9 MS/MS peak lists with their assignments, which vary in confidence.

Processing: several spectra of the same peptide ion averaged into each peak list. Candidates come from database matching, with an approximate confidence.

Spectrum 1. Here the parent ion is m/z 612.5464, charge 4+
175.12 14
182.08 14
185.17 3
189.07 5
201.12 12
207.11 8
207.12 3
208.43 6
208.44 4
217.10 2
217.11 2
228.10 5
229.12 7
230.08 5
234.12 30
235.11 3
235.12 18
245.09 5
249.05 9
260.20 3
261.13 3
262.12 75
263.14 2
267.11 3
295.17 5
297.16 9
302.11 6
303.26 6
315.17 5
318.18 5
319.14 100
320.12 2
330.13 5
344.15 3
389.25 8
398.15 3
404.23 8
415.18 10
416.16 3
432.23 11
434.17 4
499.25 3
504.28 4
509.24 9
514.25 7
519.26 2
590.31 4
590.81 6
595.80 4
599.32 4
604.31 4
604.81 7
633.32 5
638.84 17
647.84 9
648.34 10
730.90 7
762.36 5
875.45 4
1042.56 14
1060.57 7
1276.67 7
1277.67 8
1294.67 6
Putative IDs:
#1 MGS[Phospho]TGIGN[Deamidated]GIAIPHGKLEEDTLR (0.50)
#2 MGST[Phospho]GIGN[Deamidated]GIAIPHGKLEEDTLR (0.50)
Localization is not certain.
Identified fragments (top candidate): y1 (175.12), b2 (189.07), internal-GN[Deamidated]G (230.08), y3 (389.25), b5-H3PO4 (416.16), y11³⁺ (432.23), y4 (504.28), y10-H2O²⁺ (590.31), y10²⁺ (599.32), y5 (633.32), y11-H2O²⁺ (638.84), y11²⁺ (647.84), y11²⁺ 13C (648.34), y13-H2O²⁺ (730.90), y6 (762.36), y7 (875.45), y9-H2O (1042.56), y9 (1060.57), y11-H2O (1276.67), y11-H2O 13C (1277.67), y11 (1294.67)

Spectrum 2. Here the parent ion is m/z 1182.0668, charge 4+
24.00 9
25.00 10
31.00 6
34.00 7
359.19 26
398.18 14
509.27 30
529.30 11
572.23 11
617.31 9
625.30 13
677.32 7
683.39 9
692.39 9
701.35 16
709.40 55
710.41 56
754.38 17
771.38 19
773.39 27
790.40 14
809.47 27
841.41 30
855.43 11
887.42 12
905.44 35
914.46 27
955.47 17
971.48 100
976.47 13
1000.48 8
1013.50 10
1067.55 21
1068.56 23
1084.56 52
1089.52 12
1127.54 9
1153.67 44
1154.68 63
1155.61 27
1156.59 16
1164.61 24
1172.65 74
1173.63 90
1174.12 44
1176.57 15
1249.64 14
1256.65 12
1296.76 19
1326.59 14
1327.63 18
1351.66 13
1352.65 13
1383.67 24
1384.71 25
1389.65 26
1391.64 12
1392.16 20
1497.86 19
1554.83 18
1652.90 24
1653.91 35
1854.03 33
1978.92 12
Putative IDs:
#1 LTNFSNLDPDM[Oxidation]LNKPFDPNNDYSIPYIWGATAIGVNGDAVDPK (0.90)
Cleavages seen: 14 of 42 | Order not fixed by the main ion series: L1-N6, P9-D17, P18-I24, P25-W28, G29-A30, V35-N36, G37-D38, A39-V40, D41-K43
Identified fragments: y3 (359.19), y5 (529.30), internal-PYIWG (617.31), b6 (677.32), y7 (701.35), b7-NH3 (773.39), b7 (790.40), b8-H2O (887.42), b8 (905.44), y9 (914.46), y10 (971.48), y11 (1084.56), y12 (1155.61), y13 (1256.65), b23-NH3²⁺ (1326.59), y15 (1384.71), b24²⁺ (1391.64), b17 (1978.92)

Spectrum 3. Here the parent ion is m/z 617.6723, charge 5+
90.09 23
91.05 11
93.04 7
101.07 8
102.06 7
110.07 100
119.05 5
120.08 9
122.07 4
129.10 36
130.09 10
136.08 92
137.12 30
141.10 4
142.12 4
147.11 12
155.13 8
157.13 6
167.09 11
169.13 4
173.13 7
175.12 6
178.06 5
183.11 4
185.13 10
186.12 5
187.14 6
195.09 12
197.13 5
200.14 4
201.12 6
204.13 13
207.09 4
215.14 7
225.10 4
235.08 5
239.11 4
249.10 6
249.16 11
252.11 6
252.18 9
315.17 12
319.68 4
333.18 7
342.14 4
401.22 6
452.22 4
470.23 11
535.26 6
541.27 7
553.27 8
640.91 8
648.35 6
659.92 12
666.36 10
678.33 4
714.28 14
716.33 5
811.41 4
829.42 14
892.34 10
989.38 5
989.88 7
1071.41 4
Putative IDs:
#1 LTNHSLYLYGHCAEGDCREDEHAHEGK (0.90)
Cleavages seen: 10 of 26 | Order not fixed by the main ion series: L1-T2, N3-S5, L8-E21
Identified fragments: immonium E (102.06), immonium H (110.07), y1-H2O (129.10), y1-NH3 (130.09), immonium Y (136.08), y1 (147.11), y3²⁺ (167.09), internal-SL-CO (173.13), internal-SL-H2O (183.11), y2-H2O (186.12), a2 (187.14), internal-GH (195.09), b2-H2O (197.13), internal-SL (201.12), y2 (204.13), internal-HS-H2O (207.09), b2 (215.14), internal-HS (225.10), internal-NH (252.11), y3-H2O (315.17), y3 (333.18), y4-H2O (452.22), y4 (470.23), b5-H2O (535.26), y5 (541.27), b5 (553.27), b6-H2O (648.35), b6 (666.36), y6 (678.33), b7-H2O (811.41), b7 (829.42)

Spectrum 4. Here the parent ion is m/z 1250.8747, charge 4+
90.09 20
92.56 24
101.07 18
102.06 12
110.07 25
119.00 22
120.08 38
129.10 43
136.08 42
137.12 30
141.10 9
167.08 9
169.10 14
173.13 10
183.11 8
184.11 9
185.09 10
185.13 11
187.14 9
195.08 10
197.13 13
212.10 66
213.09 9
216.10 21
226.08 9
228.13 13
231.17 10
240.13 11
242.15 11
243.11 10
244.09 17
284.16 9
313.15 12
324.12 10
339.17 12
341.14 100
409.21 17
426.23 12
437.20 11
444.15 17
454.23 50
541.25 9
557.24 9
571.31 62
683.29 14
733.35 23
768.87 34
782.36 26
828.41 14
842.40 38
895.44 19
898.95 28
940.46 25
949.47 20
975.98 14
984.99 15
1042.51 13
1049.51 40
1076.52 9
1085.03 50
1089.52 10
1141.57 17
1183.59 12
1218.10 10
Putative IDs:
#1 LSAC[Carbamidomethyl]HNVLFTGHQAFLTAEALTSISQTTLQNLSNLEKGETCPNELV (0.90)
Cleavages seen: 16 of 45 | Order not fixed by the main ion series: L1-N6, T10-Q13, T22-E36, K37-C41, P42-E44, L45-V46
Identified fragments: immonium Q (101.07), immonium E (102.06), immonium H (110.07), immonium F (120.08), a2 (173.13), b2-H2O (183.11), internal-PN-CO (184.11), internal-AL (185.13), internal-PN (212.10), internal-SQ (216.10), internal-NE-H2O (226.08), internal-NL (228.13), y2 (231.17), internal-LQ (242.15), internal-QN (243.11), internal-NE (244.09), internal-PNE (341.14), internal-CPNE (444.15), internal-PNEL (454.23), y5 (571.31), b6 (683.29), b13²⁺ (733.35), b14²⁺ (768.87), b7 (782.36), b15²⁺ (842.40), b8 (895.44), b16²⁺ (898.95), b17-H2O²⁺ (940.46), b17²⁺ (949.47), b18-H2O²⁺ (975.98), b18²⁺ (984.99), b9 (1042.51), b19²⁺ (1049.51), b20-NH3²⁺ (1076.52), b20²⁺ (1085.03), y10 (1089.52), b21²⁺ (1141.57)

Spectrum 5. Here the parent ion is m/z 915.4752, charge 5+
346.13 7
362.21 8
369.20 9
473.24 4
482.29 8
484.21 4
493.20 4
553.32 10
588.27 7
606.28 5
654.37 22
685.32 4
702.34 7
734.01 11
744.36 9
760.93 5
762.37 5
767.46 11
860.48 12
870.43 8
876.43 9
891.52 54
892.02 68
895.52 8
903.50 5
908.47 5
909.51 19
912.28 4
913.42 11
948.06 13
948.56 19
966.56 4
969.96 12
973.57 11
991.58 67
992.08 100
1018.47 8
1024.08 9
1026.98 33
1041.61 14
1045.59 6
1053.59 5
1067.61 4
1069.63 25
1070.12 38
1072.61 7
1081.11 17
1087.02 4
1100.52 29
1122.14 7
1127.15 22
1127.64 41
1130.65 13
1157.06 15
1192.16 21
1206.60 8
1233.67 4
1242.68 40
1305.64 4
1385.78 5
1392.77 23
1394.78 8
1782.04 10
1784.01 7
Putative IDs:
#1 M[Oxidation]DGNKQEAALGAGAAHSEALNFIVN[Deamidated]TILAQKPELSAQLTAIGHR (0.80)
#2 M[Oxidation]DGNKQEAALGAGAAHSEALN[Deamidated]FIVNTILAQKPELSAQLTAIGHR (0.10)
Localization is not certain.
Identified fragments (top candidate): y3 (369.20), y4 (482.29), y5 (553.32), y6 (654.37), b22³⁺ (734.01), y14²⁺ (760.93), y7 (767.46), y16²⁺ (860.48), y8 (895.52), b19²⁺ (913.42), y9 (966.56), b20²⁺ (969.96), y18²⁺ (973.57), b21-NH3²⁺ (1018.47), b21²⁺ (1026.98), y10 (1053.59), y20-H2O²⁺ (1072.61), b22²⁺ (1100.52), y21-H2O²⁺ (1122.14), b23²⁺ (1157.06), b24²⁺ (1206.60), b26-H2O²⁺ (1305.64), y13 (1392.77)

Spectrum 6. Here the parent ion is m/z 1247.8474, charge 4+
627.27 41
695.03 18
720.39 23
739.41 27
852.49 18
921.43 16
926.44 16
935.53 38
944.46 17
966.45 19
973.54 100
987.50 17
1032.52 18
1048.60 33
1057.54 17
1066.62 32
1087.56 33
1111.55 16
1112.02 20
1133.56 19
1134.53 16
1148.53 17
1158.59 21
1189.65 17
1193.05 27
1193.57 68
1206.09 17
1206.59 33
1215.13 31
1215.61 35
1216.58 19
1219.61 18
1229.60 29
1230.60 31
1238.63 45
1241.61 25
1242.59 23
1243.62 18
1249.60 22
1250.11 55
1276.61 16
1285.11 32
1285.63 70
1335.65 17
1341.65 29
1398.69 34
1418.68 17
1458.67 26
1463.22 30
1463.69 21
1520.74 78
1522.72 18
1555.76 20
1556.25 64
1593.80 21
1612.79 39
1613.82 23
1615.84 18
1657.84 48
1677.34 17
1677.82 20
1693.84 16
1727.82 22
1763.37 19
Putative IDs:
#1 LVGQNQVITIPEGN[Deamidated]TQPLEYFAAEYQM[Oxidation]GLSNM[Oxidation]MEANPGVDTFLPK (0.30)
#2 LVGQNQVITIPEGNTQPLEYFAAEYQM[Oxidation]GLSN[Deamidated]M[Oxidation]MEANPGVDTFLPK (0.10)
#3 LVGQNQVITIPEGN[Deamidated]TQPLEYFAAEYQMGLSNM[Oxidation]M[Oxidation]EANPGVDTFLPK (0.10)
#4 LVGQNQVITIPEGN[Deamidated]TQPLEYFAAEYQM[Oxidation]GLSNMM[Oxidation]EANPGVDTFLPK (0.05)
#5 something unlisted (0.45)
Localization is not certain.
Identified fragments (top candidate): y6 (720.39), b7 (739.41), b8 (852.49), b9-H2O (935.53), y9 (973.54), b10-H2O (1048.60), b10 (1066.62), y10 (1087.56), y11 (1158.59), parent-NH3⁴⁺ (1243.62), y13 (1418.68), b16 (1693.84)

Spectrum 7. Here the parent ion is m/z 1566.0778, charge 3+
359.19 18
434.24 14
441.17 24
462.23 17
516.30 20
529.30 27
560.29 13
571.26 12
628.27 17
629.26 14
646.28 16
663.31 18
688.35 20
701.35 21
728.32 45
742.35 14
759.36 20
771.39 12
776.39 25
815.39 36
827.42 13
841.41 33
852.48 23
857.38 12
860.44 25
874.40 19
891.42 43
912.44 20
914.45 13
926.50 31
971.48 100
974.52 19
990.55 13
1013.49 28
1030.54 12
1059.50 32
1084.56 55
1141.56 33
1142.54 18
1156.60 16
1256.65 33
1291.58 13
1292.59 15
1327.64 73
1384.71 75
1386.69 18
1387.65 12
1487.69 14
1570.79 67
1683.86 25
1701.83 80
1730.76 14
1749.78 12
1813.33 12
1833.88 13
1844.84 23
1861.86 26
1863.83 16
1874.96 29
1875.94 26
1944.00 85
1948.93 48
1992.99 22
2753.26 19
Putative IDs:
#1 LSNFSNLDPDMLNKPFDPNN[Deamidated]DYSIPYIWGATAIGVNGDAVDPK (0.50)
#2 LSNFSNLDPDMLNKPFDPN[Deamidated]NDYSIPYIWGATAIGVNGDAVDPK (0.40)
Localization is not certain.
Identified fragments (top candidate): y3 (359.19), a4 (434.24), b4 (462.23), y5 (529.30), internal-PYIW (560.29), internal-PDMLN (571.26), b6-NH3 (646.28), b6 (663.31), internal-PYIWGA (688.35), y7 (701.35), b7-NH3 (759.36), b7 (776.39), y8 (815.39), b8-NH3 (874.40), b8 (891.42), y9 (914.45), y10 (971.48), y11 (1084.56), y13 (1256.65), y15 (1384.71), y16 (1570.79), y17 (1683.86), b16 (1833.88), y19 (1944.00), b17 (1948.93), b24 (2753.26)

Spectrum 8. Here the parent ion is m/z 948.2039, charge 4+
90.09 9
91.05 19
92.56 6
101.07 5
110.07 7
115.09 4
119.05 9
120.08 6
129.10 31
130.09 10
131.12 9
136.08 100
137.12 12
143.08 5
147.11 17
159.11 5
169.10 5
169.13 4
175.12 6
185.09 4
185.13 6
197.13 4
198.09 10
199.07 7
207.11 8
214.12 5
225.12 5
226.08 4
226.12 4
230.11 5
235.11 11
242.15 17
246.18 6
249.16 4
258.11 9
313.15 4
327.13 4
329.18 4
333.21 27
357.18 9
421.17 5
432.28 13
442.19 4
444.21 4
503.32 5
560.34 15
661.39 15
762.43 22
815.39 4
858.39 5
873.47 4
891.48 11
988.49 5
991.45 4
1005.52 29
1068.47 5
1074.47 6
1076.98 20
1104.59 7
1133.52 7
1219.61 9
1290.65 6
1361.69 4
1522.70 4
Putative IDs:
#1 LQDSKGNDTDTYALKDTN[Deamidated]GNLYAADVNETTGAVSVK (0.95)
Cleavages seen: 23 of 35 | Order not fixed by the main ion series: L1-Q2, K5-D8, T9-D10, T11-L14, K15-N18, G19-N20
Identified fragments: immonium Q (101.07), internal-AA-CO (115.09), y1-H2O (129.10), y1-NH3 (130.09), immonium Y (136.08), internal-AA (143.08), y1 (147.11), internal-AL (185.13), internal-YA-CO (207.11), internal-VN (214.12), b2-NH3 (225.12), internal-TGA (230.11), internal-YA (235.11), b2 (242.15), y2 (246.18), internal-AAD (258.11), a3 (329.18), y3 (333.21), b3 (357.18), internal-YAAD (421.17), y4 (432.28), b4 (444.21), y5 (503.32), y6 (560.34), y7 (661.39), y8 (762.43), b8 (858.39), y9-H2O (873.47), y9 (891.48), y10-NH3 (988.49), b18²⁺ (991.45), y10 (1005.52), b20-NH3²⁺ (1068.47), b10 (1074.47), b20²⁺ (1076.98), y11 (1104.59), b21²⁺ (1133.52), y12 (1219.61), y13 (1290.65), y14 (1361.69), b14 (1522.70)

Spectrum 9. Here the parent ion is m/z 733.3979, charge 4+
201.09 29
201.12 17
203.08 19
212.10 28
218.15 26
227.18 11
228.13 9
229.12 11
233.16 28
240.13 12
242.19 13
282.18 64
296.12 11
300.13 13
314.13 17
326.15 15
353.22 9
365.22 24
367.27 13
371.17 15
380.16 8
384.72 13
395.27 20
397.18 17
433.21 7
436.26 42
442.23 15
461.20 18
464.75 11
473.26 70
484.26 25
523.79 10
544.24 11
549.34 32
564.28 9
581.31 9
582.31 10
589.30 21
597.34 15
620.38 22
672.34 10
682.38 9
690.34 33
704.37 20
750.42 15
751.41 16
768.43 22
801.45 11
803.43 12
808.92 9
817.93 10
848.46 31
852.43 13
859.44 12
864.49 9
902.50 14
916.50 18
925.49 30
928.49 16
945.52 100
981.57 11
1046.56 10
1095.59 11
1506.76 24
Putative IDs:
#1 MAPALLTGN[Deamidated]TIVIKPSEFTPNNAIAFAK (0.99)
Cleavages seen: 15 of 27 | Order not fixed by the main ion series: M1-A2, T7-I13, P15-F18, A27-K28
Identified fragments: y2-NH3 (201.12), b2 (203.08), internal-PN (212.10), y2 (218.15), internal-LL (227.18), internal-APA (240.13), internal-IK (242.19), internal-PAL (282.18), internal-PSE-H2O (296.12), b3 (300.13), internal-PSE (314.13), internal-PNN (326.15), internal-APAL (353.22), y3 (365.22), b4 (371.17), internal-PALL (395.27), internal-PNNA (397.18), y4 (436.26), internal-KPSE (442.23), internal-PSEF (461.20), y9-NH3²⁺ (464.75), y9²⁺ (473.26), b5 (484.26), y10²⁺ (523.79), y5 (549.34), internal-PNNAIA (581.31), b6 (597.34), y6 (620.38), y15-H2O²⁺ (808.92), y15²⁺ (817.93), y8 (848.46), b9-H2O (852.43), y9-NH3 (928.49), y9 (945.52), y10 (1046.56), y14 (1506.76)

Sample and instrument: Material from Escherichia coli was analysed. Ion dissociation was performed by HCD.